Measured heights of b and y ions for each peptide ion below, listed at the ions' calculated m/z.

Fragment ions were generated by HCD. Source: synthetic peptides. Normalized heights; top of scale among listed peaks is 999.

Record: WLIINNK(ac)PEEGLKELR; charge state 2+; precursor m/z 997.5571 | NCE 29
175.119 90 y1
288.203 80 y2
300.171 639 b2
413.255 320 b3
417.246 70 y3
526.339 80 b4
535.796 20 y9²⁺
677.870 20 y11²⁺
715.446 110 y6
734.891 130 y12²⁺
754.425 40 b6
791.433 210 y13²⁺
844.489 80 y7
847.975 210 y14²⁺
904.517 40 y15²⁺
924.530 70 b7
1070.584 999 y9
1240.690 230 y10
1354.733 170 y11
1468.775 360 y12
1581.859 180 y13
1694.944 30 y14

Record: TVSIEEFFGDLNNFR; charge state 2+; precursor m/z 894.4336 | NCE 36
175.119 270 y1
201.123 939 b2
288.155 400 b3
322.187 140 y2
436.230 100 y3
530.282 20 b5
550.273 190 y4
663.357 999 y5
778.384 130 y6
835.406 749 y7
982.474 709 y8
1129.542 549 y9
1258.585 360 y10
1387.628 430 y11
1500.712 70 y12
1587.744 160 y13

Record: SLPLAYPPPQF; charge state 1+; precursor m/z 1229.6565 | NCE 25
391.198 60 y3
482.297 20 b5
488.250 90 y4
585.303 999 y5
645.361 20 b6
742.413 30 b7
748.366 50 y6
1029.540 40 y9

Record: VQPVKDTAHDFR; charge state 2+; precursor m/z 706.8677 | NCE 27
228.134 195 b2
322.187 244 y2
424.255 12 b4
495.244 61 y8²⁺
544.778 12 y9²⁺
593.304 999 y10²⁺
645.310 12 y5
657.333 37 y11²⁺
746.358 49 y6
861.385 97 y7
989.480 85 y8
1088.548 24 y9
1091.548 97 b10
1185.601 402 y10

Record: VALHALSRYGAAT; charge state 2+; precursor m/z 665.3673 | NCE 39
120.066 100 y1
171.113 360 b2
191.103 50 y2
284.197 20 b3
421.256 130 b4
424.759 20 b8²⁺
482.225 10 y5
492.293 90 b5
523.773 250 y10²⁺
534.801 30 b10²⁺
570.320 30 b11²⁺
605.377 20 b6
638.326 50 y6
692.409 10 b7
725.358 220 y7
838.442 539 y8
909.479 999 y9
1046.538 290 y10
1159.622 50 y11
1230.659 20 y12

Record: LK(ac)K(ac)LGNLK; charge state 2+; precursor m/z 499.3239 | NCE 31
147.113 120 y1
216.134 20 y4²⁺
260.197 60 y2
284.197 390 b2
357.729 20 y6²⁺
374.240 50 y3
431.261 330 y4
442.782 410 y7²⁺
454.302 260 b3
544.345 420 y5
567.386 20 b4
714.451 999 y6
738.451 60 b6
851.535 10 b7
884.556 280 y7

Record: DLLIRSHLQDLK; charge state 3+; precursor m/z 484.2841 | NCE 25
147.113 70 y1
229.118 160 b2
260.197 450 y2
342.202 40 b3
418.243 40 b7²⁺
474.785 40 b8²⁺
498.783 50 y8²⁺
503.282 30 y4
538.814 110 b9²⁺
555.325 310 y9²⁺
596.328 999 b10²⁺
611.867 859 y10²⁺
616.366 40 y5
652.870 40 b11²⁺
668.409 20 y11²⁺
835.478 40 b7
948.562 10 b8

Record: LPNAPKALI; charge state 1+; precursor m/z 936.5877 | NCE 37
211.144 491 b2
325.187 999 b3
396.224 911 b4
444.318 263 y4
541.371 929 y5
612.408 105 y6
621.372 70 b6
692.409 526 b7
805.493 228 b8
823.504 193 y8

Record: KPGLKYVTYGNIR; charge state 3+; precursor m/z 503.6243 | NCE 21
175.119 20 y1
226.155 30 b2
311.669 50 y5²⁺
344.213 20 b6²⁺
362.193 80 y6²⁺
393.747 220 b7²⁺
396.261 60 b4
402.246 20 y3
411.727 30 y7²⁺
444.271 130 b8²⁺
459.267 260 y4
493.259 20 y8²⁺
524.355 50 b5
525.803 110 b9²⁺
622.331 260 y5
642.359 100 y11²⁺
667.877 20 b12²⁺
687.419 30 b6
690.885 999 y12²⁺
723.378 280 y6
786.487 50 b7
822.447 40 y7
887.535 30 b8
985.510 30 y8

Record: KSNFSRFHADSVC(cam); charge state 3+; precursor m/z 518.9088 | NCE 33
179.048 999 y1
278.117 40 y2
502.757 70 b8²⁺
538.275 70 b9²⁺
595.789 210 b10²⁺
639.305 330 b11²⁺
688.839 90 b12²⁺

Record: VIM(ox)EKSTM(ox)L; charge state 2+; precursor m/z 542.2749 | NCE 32
132.102 110 y1
213.160 500 b2
279.137 110 y2
360.195 160 b3
380.185 40 y3
403.210 40 b7²⁺
436.199 50 y7²⁺
467.217 50 y4
489.238 40 b4
492.741 140 y8²⁺
595.312 250 y5
724.355 370 y6
805.412 50 b7
871.390 999 y7
952.448 50 b8
984.474 90 y8

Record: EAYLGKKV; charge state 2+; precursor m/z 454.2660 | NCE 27
118.086 170 y1
201.087 400 b2
246.181 370 y2
272.694 80 y5²⁺
354.226 549 y6²⁺
364.150 240 b3
374.276 70 y3
389.745 250 y7²⁺
395.727 350 b7²⁺
431.298 999 y4
544.382 799 y5
707.445 759 y6
778.482 100 y7
790.446 350 b7

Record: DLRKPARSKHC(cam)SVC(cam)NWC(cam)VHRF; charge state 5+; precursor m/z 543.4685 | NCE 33
166.086 170 y1
229.118 30 b2
230.127 200 y3²⁺
279.661 120 y4²⁺
302.146 10 y6³⁺
322.187 270 y2
359.676 100 y5²⁺
385.219 40 b3
393.504 10 y8³⁺
397.235 60 b10³⁺
419.256 10 b7²⁺
450.579 140 b11³⁺
452.716 110 y6²⁺
459.246 999 y3
479.590 160 b12³⁺
508.881 40 y11³⁺
509.737 40 y7²⁺
512.612 270 b13³⁺
526.820 260 b9²⁺
554.568 30 y12³⁺
558.315 929 y4
565.956 470 b14³⁺
589.753 150 y8²⁺
595.349 160 b10²⁺
603.970 819 b15³⁺
639.287 50 y9²⁺
665.997 150 b16³⁺
675.365 20 b11²⁺
682.803 60 y10²⁺
718.345 559 y5
719.340 260 b17³⁺
762.818 30 y11²⁺
768.415 60 b13²⁺
848.430 20 b14²⁺
904.425 50 y6
905.452 120 b15²⁺
1018.468 20 y7

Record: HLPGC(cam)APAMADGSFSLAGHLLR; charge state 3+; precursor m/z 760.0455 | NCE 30
175.119 180 y1
251.150 999 b2
401.287 50 y3
402.695 80 b8²⁺
503.733 50 b10²⁺
595.367 270 y5
636.292 200 b6
666.405 330 y6
779.489 150 y7
804.382 250 b8
821.922 130 y16²⁺
866.521 280 y8
935.423 60 b9
1006.460 70 b10
1013.589 190 y9
1014.493 310 y20²⁺
1157.643 190 y11
1272.670 150 y12
1343.707 190 y13
1642.837 50 y16